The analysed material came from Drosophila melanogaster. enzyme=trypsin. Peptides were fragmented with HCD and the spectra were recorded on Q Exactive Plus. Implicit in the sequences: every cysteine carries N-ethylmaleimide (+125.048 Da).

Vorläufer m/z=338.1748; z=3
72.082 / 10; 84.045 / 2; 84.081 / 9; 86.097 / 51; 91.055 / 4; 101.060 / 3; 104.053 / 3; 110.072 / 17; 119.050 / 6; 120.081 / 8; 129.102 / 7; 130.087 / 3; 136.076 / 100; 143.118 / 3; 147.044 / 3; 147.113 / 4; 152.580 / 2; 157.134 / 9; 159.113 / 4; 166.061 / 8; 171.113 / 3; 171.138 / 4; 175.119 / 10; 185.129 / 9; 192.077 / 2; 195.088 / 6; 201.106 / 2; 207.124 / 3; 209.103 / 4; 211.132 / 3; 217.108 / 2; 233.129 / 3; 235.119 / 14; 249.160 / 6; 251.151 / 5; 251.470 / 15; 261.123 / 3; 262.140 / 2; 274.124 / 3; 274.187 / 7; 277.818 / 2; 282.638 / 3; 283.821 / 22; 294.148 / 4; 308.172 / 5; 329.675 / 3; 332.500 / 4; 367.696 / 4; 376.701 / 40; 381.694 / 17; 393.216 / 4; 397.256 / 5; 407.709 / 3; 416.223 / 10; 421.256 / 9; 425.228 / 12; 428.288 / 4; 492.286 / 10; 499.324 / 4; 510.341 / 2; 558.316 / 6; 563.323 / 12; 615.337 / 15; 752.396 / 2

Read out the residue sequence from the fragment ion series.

The 3+ precursor at m/z 338.1748 corresponds to a neutral mass of 1011.503 Da.

y ions: C-terminus first, starting mass water plus a proton (19.018):
y1 175.119: +156.101 = R
y2 274.187: +99.068 = V
y3 421.256: +147.069 = F
y4 558.316: +137.060 = H
y5 615.337: +57.021 = G
y6 752.396: +137.059 = H
From: last y ion; to: whole peptide (MH+); difference: 260.11 = a gap, perhaps L/I + M(+15.99), or P + Y

So far the sequence reads <260.11>HGHFVR, with masses in place of the unread parts.

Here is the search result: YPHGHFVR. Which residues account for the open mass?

260.11: YP, 260.116 by calculation
Whole peptide: calculated 1011.504 Da, measured 1011.503.

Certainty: secure, 99%
Peak identities: 136.076 is imm(Y) | 376.701 is y6++ | 283.821 is y7+++ | 110.072 is imm(H) | 615.337 is y5 | 251.470 is y6+++ | 235.119 is int(PH) | 425.228 is y7++ | 175.119 is y1 | 72.082 is imm(V) | 421.256 is y3 | 120.081 is imm(F) | 274.187 is y2 | 195.088 is int(HG) | 558.316 is y4 | 308.172 is y5++ | 332.500 is precursor-NH3+++ | 233.129 is a2 | 207.124 is int(PH-CO) | 261.123 is b2 | 211.132 is y3++ | 752.396 is y6